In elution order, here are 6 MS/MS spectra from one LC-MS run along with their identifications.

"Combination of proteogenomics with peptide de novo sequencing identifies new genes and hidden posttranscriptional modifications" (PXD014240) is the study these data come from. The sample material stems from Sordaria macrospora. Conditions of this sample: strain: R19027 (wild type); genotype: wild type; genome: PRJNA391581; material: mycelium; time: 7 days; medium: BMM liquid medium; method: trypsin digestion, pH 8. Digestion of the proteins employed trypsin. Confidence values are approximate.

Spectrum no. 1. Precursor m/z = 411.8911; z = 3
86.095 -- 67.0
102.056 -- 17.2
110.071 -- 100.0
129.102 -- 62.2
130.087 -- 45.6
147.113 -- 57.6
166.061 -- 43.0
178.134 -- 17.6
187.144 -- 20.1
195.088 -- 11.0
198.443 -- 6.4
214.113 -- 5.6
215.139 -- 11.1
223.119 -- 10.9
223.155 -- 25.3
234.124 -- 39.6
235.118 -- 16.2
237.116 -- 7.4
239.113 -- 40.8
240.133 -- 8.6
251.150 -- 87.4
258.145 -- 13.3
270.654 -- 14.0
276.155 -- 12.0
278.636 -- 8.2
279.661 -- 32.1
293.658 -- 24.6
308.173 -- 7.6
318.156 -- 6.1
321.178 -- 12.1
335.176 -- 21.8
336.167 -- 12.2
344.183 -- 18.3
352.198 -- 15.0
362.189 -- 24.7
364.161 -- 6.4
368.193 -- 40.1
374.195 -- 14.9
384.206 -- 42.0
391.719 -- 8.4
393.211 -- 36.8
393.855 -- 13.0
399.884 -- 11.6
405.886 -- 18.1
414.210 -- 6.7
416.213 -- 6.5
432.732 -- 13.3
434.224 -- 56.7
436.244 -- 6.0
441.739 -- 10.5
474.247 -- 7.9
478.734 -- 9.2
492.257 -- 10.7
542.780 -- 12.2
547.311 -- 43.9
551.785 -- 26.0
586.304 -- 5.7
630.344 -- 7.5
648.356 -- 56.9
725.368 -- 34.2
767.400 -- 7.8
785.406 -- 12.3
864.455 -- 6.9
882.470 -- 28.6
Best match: LHTPHTLASEK
Confidence: 0.99
Taxon: Sordaria macrospora
Observed mass: 1232.651 Da
Specificity: one end was not made by the enzyme
Peak labels: y1 (147.113), y2 (276.155), y4 (434.224), y5 (547.311), y6 (648.356), y7 (785.406), y7^2+ (393.211), y8 (882.470), y8^2+ (441.739), y9^2+ (492.257), y10^3+ (374.195), b2 (251.150), b3 (352.198), b5 (586.304), b5^2+ (293.658), b6^2+ (344.183), b8^2+ (436.244), y1-H2O (129.102), y1-NH3 (130.087), y2-H2O (258.145), y4-H2O (416.213), y6-H2O (630.344), y7-H2O (767.400), y7-H2O^2+ (384.206), y8-H2O (864.455), y8-H2O^2+ (432.732), y10-H2O^2+ (551.785), b6-H2O^2+ (335.176), b7-H2O^2+ (391.719), a2 (223.155), parent-H2O^3+ (405.886), int(TL-CO) (187.144), int(TL) (215.139), int(PH) (235.118), int(HT) (239.113), int(HTP-H2O) (318.156), int(HTP) (336.167), L/I immonium (86.095), E immonium (102.056), H immonium (110.071)

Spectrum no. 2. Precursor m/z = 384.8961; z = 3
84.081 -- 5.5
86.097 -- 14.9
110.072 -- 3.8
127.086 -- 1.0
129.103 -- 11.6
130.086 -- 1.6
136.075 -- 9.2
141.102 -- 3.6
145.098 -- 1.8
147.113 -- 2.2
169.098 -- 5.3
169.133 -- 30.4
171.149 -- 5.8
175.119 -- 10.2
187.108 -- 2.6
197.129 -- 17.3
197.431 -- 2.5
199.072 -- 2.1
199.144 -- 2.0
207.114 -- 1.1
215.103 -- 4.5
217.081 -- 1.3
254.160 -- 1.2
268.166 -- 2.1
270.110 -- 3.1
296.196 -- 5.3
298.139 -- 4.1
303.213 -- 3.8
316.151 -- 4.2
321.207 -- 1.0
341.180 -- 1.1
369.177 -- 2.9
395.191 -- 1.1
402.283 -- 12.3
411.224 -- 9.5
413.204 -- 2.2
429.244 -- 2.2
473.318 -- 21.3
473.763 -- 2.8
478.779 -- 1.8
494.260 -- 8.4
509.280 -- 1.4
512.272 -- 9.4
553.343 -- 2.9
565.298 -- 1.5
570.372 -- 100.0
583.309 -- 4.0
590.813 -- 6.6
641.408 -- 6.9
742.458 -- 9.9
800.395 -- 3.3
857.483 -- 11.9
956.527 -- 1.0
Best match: PVVDTAPAVKR
Confidence: 0.99
Taxon: Sordaria macrospora
Observed mass: 1151.666 Da
Specificity: one end was not made by the enzyme
Peak labels: y1 (175.119), y2 (303.213), y3 (402.283), y4 (473.318), y5 (570.372), y6 (641.408), y6^2+ (321.207), y7 (742.458), y8 (857.483), y8^2+ (429.244), y9^2+ (478.779), b2 (197.129), b3 (296.196), b4 (411.224), b5 (512.272), b6 (583.309), y5-NH3 (553.343), b5-H2O (494.260), b6-H2O (565.298), a2 (169.133), int(AP-CO) (141.102), int(AP) (169.098), int(VV-CO) (171.149), int(VD-CO) (187.108), int(DT-H2O) (199.072), int(VV) (199.144), int(VD) (215.103), int(DT) (217.081), int(PAV) (268.166), int(VDT-H2O) (298.139), int(VDT) (316.151), int(TAPA) (341.180), K-NH3 immonium (84.081)

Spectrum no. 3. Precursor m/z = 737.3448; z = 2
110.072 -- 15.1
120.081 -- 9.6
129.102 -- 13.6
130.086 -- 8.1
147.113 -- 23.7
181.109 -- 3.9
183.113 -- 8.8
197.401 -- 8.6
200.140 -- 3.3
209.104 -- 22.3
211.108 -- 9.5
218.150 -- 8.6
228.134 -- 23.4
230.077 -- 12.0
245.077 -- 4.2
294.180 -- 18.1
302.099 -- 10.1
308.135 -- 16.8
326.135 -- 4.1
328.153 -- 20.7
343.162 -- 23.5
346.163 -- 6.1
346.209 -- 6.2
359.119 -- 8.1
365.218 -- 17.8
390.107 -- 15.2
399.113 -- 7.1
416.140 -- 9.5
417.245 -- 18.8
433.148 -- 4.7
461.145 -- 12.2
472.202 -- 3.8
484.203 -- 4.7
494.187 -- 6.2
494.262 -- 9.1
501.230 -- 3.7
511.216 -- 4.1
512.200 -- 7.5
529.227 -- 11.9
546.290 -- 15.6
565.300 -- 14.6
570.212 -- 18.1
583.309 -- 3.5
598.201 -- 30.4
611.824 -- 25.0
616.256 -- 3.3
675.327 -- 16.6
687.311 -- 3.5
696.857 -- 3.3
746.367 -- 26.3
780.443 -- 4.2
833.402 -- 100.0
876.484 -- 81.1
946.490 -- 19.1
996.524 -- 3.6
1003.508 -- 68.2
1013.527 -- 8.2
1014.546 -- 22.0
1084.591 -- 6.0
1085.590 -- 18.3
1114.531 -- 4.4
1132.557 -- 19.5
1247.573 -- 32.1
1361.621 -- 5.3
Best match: TC[Trioxidation]HAHPTLAEAFK
Confidence: 0.85
Taxon: Sordaria macrospora
Observed mass: 1472.675 Da
Peak labels: y1 (147.113), y2 (294.180), y3 (365.218), y4 (494.262), y5 (565.300), y8 (876.484), y9 (1013.527), y10 (1084.591), b3 (390.107), b4 (461.145), b5 (598.201), y1-H2O (129.102), y1-NH3 (130.086), y9-NH3 (996.524), a4 (433.148), a5 (570.212), int(HAH) (346.163), int(PTLAEA) (583.309), H immonium (110.072), F immonium (120.081)

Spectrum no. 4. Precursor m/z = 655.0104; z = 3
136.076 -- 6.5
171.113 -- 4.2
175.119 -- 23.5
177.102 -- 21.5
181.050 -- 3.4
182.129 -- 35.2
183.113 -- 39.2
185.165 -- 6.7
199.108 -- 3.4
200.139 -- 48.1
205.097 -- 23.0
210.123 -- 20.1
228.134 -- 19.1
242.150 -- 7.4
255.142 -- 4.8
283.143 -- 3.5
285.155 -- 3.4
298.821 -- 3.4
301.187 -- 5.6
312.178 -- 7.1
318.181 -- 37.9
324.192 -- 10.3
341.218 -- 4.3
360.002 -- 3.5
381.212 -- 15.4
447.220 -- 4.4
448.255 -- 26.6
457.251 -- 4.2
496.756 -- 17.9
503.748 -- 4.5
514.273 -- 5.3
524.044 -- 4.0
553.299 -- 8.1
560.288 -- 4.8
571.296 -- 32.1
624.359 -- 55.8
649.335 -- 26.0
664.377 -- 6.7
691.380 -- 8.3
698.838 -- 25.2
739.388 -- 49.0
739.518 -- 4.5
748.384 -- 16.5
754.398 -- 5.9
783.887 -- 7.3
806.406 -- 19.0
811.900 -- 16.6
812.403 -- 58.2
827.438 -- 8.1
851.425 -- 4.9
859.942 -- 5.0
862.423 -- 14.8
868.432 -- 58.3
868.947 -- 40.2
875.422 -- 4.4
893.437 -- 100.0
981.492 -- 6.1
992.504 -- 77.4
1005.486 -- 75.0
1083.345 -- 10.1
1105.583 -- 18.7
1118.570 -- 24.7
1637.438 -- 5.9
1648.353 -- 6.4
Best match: QVLGAVNYLHEN[Deamidated]NVVHR
Confidence: 0.98
Taxon: Sordaria macrospora
Observed mass: 1962.009 Da
Peak labels: y1 (175.119), y2 (312.178), y5 (624.359), y6 (739.388), y7 (868.432), y8 (1005.486), y9 (1118.570), y14^2+ (811.900), b2 (228.134), b3 (341.218), y15-NH3^2+ (859.942), b2-H2O (210.123), b3-NH3 (324.192), b4-NH3 (381.212), b7-H2O (664.377), b8-H2O (827.438), a2 (200.139), parent-NH3^3+ (649.335), int(LGA) (242.150), int(AVN) (285.155), Y immonium (136.076)

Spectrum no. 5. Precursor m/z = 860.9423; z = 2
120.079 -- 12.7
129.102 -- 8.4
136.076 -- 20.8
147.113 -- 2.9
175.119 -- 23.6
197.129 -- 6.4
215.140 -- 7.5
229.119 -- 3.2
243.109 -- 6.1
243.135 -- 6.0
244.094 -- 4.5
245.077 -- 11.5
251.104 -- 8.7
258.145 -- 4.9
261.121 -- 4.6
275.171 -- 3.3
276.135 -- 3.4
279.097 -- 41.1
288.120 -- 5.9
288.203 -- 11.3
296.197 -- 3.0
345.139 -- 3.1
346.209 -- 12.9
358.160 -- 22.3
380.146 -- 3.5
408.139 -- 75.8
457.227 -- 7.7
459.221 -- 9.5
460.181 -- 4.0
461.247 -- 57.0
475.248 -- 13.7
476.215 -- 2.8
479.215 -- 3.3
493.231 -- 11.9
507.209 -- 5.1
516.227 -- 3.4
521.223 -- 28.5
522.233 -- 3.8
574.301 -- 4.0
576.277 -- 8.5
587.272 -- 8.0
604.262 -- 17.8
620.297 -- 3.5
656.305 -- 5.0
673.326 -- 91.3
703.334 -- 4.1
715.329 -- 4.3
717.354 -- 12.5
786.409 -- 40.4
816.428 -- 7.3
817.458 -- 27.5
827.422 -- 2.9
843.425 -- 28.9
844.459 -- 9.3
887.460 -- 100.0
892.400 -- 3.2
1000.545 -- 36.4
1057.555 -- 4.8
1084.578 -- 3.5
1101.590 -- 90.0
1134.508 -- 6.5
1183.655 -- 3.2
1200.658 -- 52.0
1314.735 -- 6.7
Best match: YN[Deamidated]EIVTLTLPDGTQR
Confidence: 0.99
Taxon: Sordaria macrospora
Observed mass: 1719.870 Da
Peak labels: y1 (175.119), y4 (461.247), y5 (576.277), y6 (673.326), y7 (786.409), y8 (887.460), y9 (1000.545), y10 (1101.590), y11 (1200.658), b2 (279.097), b3 (408.139), b4 (521.223), b5 (620.297), y6-NH3 (656.305), b6-H2O (703.334), a2 (251.104), a3 (380.146), a4 (493.231), int(TL-H2O) (197.129), int(TL) (215.140), int(EI) (243.135), int(N[Deamidated]E) (245.077), int(N[Deamidated]EI) (358.160), int(N[Deamidated]EIV) (457.227), Y immonium (136.076)

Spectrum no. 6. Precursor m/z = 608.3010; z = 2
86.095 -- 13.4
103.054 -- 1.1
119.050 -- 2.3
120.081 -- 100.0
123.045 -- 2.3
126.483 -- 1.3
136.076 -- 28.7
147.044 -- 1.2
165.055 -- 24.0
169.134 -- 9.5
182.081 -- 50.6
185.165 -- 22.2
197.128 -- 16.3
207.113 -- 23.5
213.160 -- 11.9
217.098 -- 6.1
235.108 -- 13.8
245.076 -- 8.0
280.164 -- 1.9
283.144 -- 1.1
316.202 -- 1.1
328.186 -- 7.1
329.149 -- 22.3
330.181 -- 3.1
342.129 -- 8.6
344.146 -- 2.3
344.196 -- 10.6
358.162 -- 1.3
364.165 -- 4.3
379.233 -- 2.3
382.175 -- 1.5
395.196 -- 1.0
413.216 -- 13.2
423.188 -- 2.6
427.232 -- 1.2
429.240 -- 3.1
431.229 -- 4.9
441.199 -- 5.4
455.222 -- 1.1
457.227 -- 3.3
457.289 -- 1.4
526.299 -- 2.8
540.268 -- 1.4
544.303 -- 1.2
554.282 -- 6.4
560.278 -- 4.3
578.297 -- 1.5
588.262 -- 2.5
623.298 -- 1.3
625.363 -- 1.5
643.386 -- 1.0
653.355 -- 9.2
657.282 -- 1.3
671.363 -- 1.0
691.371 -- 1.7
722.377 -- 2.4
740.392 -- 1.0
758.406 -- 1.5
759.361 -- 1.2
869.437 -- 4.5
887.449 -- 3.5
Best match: LVDEPVFSFY
Confidence: 0.99
Taxon: Sordaria macrospora
Observed mass: 1214.587 Da
Specificity: one end was not made by the enzyme
Peak labels: y1 (182.081), y2 (329.149), b2 (213.160), b3 (328.186), b4 (457.227), b5 (554.282), b6 (653.355), b8 (887.449), b8-H2O (869.437), a2 (185.165), int(PV-CO) (169.134), int(PV) (197.128), int(FS-CO) (207.113), int(FS-H2O) (217.098), int(FS) (235.108), int(DE) (245.076), int(DEP) (342.129), int(VDE) (344.146), int(PVF) (344.196), int(FSF-H2O) (364.165), int(FSF) (382.175), int(PVFS) (431.229), int(VDEP) (441.199), int(PVFSF) (578.297), L/I immonium (86.095), F immonium (120.081), Y immonium (136.076)